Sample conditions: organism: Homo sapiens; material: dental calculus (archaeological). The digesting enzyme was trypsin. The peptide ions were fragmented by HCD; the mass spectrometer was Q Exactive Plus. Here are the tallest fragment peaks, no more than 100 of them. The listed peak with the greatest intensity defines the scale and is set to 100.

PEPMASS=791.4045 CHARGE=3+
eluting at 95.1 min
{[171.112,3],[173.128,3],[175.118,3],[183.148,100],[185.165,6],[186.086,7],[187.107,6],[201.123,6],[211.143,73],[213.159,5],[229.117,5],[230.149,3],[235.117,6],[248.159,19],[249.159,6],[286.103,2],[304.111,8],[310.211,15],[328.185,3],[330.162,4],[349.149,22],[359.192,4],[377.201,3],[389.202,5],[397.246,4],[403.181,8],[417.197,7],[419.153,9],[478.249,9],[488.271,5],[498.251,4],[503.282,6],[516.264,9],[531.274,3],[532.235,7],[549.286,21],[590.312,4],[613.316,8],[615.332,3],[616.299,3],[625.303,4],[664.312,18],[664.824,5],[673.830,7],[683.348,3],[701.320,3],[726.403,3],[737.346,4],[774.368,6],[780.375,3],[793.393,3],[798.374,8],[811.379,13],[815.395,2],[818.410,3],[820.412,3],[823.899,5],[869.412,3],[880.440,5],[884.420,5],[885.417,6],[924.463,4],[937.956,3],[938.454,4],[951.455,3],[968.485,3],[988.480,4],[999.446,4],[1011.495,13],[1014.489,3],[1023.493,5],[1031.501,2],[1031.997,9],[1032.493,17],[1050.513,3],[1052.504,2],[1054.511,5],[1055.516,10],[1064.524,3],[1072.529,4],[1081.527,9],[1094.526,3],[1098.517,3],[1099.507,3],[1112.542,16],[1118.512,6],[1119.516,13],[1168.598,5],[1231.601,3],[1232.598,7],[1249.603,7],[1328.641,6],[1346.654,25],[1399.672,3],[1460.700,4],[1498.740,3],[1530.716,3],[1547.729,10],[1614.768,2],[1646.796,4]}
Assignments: y2 248.159, y3 377.201, y4 478.249, y5 549.286, y6 664.312, y7 811.379, y8 924.463, y9 1011.495, y10 1112.542, y11 1249.603, y11++ 625.303, y12 1346.654, y12++ 673.830, y13 1460.700, y14 1547.729, y14++ 774.368, y15 1646.796, y15++ 823.899, y16++ 880.440, y17++ 937.956, y18++ 988.480, y19++ 1031.997, y20++ 1081.527, b2 211.143, b3 310.211, b4 397.246, b6 613.316, b7 726.403, y2-H2O 230.149, y3-H2O 359.192, y5-H2O 531.274, y10-H2O 1094.526, y11-H2O 1231.601, y11-H2O++ 616.299, y12-H2O 1328.641, y12-H2O++ 664.824, y15-NH3++ 815.395, y20-H2O++ 1072.529, b20-NH3++ 1054.511, a2 183.148, internal-SI-CO 173.128, internal-IV-CO 185.165, internal-VS 187.107, internal-SI 201.123, internal-IV 213.159, internal-DI 229.117, internal-PH 235.117, internal-STD-H2O 286.103, internal-STD 304.111, internal-DIV 328.185, internal-TDI 330.162, internal-VSTD 403.181, internal-STDI 417.197, internal-PHTSIF 683.348, y17++ iso1 938.454, y19++ iso1 1032.493
Call: PIVSTDIVSNPHTSIFDATETK
ID confidence: 99%
Calculated mass: 2371.1907 Da; Mass error: +0.4 ppm; Intensity explained: 72%; Cleavages seen: 19 of 21; Neutral mass: 2371.192 Da; Cleavage: one end was not made by the enzyme